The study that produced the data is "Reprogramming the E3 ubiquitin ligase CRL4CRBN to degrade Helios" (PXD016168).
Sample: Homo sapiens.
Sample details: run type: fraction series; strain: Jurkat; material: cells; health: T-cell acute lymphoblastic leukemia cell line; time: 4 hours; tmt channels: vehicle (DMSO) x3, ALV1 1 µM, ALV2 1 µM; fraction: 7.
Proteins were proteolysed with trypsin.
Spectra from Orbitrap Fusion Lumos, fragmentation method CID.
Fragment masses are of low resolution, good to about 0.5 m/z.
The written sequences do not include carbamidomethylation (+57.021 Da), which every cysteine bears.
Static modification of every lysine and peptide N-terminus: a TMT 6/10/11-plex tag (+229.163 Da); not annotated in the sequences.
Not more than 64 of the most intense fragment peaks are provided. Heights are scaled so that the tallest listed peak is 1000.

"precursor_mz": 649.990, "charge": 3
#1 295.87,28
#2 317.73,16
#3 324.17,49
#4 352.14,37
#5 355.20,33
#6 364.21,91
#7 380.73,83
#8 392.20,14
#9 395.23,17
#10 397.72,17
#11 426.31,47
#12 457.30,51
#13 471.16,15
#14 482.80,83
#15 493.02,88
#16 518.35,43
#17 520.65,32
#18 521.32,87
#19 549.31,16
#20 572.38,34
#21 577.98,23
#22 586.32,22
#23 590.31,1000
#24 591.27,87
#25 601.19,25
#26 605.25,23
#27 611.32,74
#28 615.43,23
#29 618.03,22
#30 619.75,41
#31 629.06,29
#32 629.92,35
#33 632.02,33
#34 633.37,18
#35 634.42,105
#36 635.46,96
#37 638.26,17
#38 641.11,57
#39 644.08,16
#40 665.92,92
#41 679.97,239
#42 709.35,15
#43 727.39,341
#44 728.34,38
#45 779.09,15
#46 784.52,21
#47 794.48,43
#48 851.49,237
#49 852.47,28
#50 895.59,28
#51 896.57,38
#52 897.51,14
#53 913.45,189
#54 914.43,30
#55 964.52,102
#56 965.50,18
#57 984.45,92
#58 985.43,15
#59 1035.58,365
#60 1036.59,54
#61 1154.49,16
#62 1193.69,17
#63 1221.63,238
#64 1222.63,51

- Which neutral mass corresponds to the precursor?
  The calculation (m/z − 1.00728) × 3 returns 1946.948 Da.

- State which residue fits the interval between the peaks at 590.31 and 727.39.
  Observed difference: 137.08. Matching residue: histidine (H). Residue mass: 137.06.

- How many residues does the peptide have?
  Peptide length = 15 residues.

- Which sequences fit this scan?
  GYAICGLAWHPTCGR
Probability correct: 0.99

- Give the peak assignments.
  [(295.87, "y5++"), (364.21, "y6++"), (392.20, "y3"), (457.30, "y7++"), (482.80, "b7++"), (493.02, "y8++"), (518.35, "b8++"), (521.32, "b3"), (572.38, "y5-H2O"), (577.98, "y10++"), (590.31, "y5"), (591.27, "y5 iso1"), (611.32, "b9++"), (634.42, "b4"), (679.97, "b10++"), (727.39, "y6"), (794.48, "b5"), (851.49, "b6"), (852.47, "b6 iso1"), (913.45, "y7"), (914.43, "y7 iso1"), (964.52, "b7"), (965.50, "b7 iso1"), (984.45, "y8"), (985.43, "y8 iso1"), (1035.58, "b8"), (1036.59, "b8 iso1"), (1221.63, "b9"), (1222.63, "b9 iso1")]